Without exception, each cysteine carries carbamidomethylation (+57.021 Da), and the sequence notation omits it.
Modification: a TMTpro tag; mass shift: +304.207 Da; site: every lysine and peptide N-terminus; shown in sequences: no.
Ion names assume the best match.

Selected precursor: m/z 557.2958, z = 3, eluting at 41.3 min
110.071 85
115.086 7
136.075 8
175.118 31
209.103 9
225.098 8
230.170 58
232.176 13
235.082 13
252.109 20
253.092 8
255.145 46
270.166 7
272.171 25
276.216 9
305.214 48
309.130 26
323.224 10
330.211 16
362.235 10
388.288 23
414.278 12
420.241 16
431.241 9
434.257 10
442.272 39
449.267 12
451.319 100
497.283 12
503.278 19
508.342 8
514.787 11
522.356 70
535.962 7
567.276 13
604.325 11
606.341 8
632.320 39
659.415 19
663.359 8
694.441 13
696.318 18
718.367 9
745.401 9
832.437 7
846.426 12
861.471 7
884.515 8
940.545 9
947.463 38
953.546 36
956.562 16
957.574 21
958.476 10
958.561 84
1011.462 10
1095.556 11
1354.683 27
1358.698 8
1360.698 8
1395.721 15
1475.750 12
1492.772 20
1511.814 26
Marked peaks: 451.319 (y1) | 522.356 (y2) | 659.415 (y3) | 330.211 (y3 2+) | 861.471 (y5) | 431.241 (y5 2+) | 567.276 (b2) | 696.318 (b3) | 1011.462 (b6) | 503.278 (b2-CH4SO) | 632.320 (b3-CH4SO) | 745.401 (b4-CH4SO) | 832.437 (b5-CH4SO) | 947.463 (b6-CH4SO) | 535.962 (prec-CH4SO 3+) | 110.071 (Imm-H) | 305.214 (whole tag)
First choice: M[Oxidation]DEISDHAK
Match probability: 98%
Mods: oxidation on M1; Share of listed intensity explained: 39%; Bond coverage: 6 of 8; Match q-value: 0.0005

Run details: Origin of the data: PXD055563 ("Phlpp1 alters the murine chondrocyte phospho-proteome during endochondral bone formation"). organism=Mus musculus. Cell lysis in SDS/TEAB, S-trap trypsin digestion, TMTpro labelling, basic pH fractionation into 12 concatenated fractions; part analysed as total proteome, rest Fe-NTA phosphopeptide enriched; nanoLC C18 120 min gradient, Orbitrap Eclipse DDA. Proteolysis: trypsin.